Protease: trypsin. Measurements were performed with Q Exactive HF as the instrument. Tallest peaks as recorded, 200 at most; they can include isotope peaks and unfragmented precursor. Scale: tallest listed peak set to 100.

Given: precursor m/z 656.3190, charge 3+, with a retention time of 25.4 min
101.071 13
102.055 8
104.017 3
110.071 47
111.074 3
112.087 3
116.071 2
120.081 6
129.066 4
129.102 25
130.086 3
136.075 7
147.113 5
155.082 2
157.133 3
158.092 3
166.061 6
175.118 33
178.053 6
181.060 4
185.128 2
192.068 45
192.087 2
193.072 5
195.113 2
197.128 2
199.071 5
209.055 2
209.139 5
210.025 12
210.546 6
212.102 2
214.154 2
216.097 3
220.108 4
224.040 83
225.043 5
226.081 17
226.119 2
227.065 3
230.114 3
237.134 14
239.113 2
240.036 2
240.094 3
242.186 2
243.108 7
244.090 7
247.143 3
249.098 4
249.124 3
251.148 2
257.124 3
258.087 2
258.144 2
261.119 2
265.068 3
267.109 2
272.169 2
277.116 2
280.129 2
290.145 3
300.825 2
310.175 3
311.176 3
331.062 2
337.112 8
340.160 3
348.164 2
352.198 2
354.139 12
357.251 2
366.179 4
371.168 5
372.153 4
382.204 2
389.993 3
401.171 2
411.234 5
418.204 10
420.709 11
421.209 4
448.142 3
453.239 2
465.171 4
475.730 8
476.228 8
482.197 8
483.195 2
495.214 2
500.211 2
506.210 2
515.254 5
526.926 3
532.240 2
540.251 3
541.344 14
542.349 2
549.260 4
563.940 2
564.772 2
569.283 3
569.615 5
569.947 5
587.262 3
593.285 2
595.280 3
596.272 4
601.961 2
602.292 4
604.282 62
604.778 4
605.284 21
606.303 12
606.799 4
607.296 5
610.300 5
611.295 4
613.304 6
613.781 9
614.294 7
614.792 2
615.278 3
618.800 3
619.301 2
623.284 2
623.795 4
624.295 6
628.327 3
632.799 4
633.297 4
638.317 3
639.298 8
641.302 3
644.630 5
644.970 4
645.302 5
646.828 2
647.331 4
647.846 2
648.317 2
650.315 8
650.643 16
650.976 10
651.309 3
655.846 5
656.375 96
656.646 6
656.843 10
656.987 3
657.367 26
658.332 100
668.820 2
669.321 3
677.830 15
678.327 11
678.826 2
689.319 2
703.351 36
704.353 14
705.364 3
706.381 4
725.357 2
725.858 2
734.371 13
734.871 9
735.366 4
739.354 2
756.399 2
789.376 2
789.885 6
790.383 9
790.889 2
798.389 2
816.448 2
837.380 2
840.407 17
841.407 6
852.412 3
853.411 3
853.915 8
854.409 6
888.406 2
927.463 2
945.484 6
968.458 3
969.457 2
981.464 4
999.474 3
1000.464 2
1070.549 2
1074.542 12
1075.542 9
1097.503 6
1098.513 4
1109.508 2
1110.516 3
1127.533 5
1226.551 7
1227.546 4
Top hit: ENQQLKEEQHVWQDR (very high, 99%)
Calculated monoisotopic mass: 1965.9293 Da
Precursor mass error: +3.0 ppm
Explained intensity: 44%
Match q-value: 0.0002
Order taken from the database: none
Peak annotations: 101.071 [immonium Q]; 102.055 [a1]; 110.071 [immonium H]; 111.074 [immonium H isotope]; 112.087 [immonium R-NH3]; 158.092 [y1-NH3]; 175.118 [y1]; 209.139 [HV-CO internal]; 216.097 [a2]; 226.081 [b2-H2O]; 227.065 [b2-NH3]; 237.134 [HV internal]; 242.186 [LK internal]; 243.108 [NQ internal]; 244.090 [b2]; 257.124 [QQ internal]; 258.144 [KE internal]; 290.145 [y2]; 354.139 [b3-H2O]; 371.168 [NQQ internal]; 372.153 [b3]; 401.171 [y3-NH3]; 418.204 [y3]; 420.709 [y6(2+)]; 421.209 [y6(2+) isotope]; 475.730 [y7-H2O(2+)]; 476.228 [y7-H2O(2+) isotope]; 482.197 [b4-H2O]; 500.211 [b4]; 540.251 [y8-H2O(2+)]; 549.260 [y8(2+)]; 587.262 [y4-NH3]; 595.280 [b5-H2O]; 596.272 [b5-NH3]; 604.282 [y4]; 605.284 [y4 isotope]; 613.304 [y14(3+)]; 613.781 [y9(2+)]; 623.795 [b10-H2O(2+)]; 624.295 [b10-NH3(2+)]; 632.799 [b10(2+)]; 633.297 [b10(2+) isotope]; 650.315 [precursor-H2O(3+)]; 650.643 [precursor-NH3(3+)]; 650.976 [precursor-NH3(3+) isotope]; 651.309 [precursor-NH3(3+) 2nd isotope]; 668.820 [y10-H2O(2+)]; 669.321 [y10-NH3(2+)]; 677.830 [y10(2+)]; 678.327 [y10(2+) isotope]; 678.826 [y10(2+) 2nd isotope]; 703.351 [y5]; 704.353 [y5 isotope]; 725.357 [y11-H2O(2+)]; 725.858 [y11-H2O(2+) isotope]; 734.371 [y11(2+)]; 734.871 [y11(2+) isotope]; 735.366 [y11(2+) 2nd isotope]; 789.885 [y12-NH3(2+)]; 790.383 [y12-NH3(2+) isotope]; 790.889 [y12-NH3(2+) 2nd isotope]; 798.389 [y12(2+)]; 840.407 [y6]; 841.407 [y6 isotope]; 852.412 [b7-H2O]; 853.411 [b7-H2O isotope]; 853.915 [y13-NH3(2+)]; 854.409 [y13-NH3(2+) isotope]; 888.406 [b14-NH3(2+)]; 968.458 [y7]; 969.457 [y7 isotope]; 981.464 [b8-H2O]; 999.474 [b8]; 1097.503 [y8]; 1098.513 [y8 isotope]; 1109.508 [b9-H2O]; 1110.516 [b9-NH3]; 1127.533 [b9]; 1226.551 [y9]; 1227.546 [y9 isotope]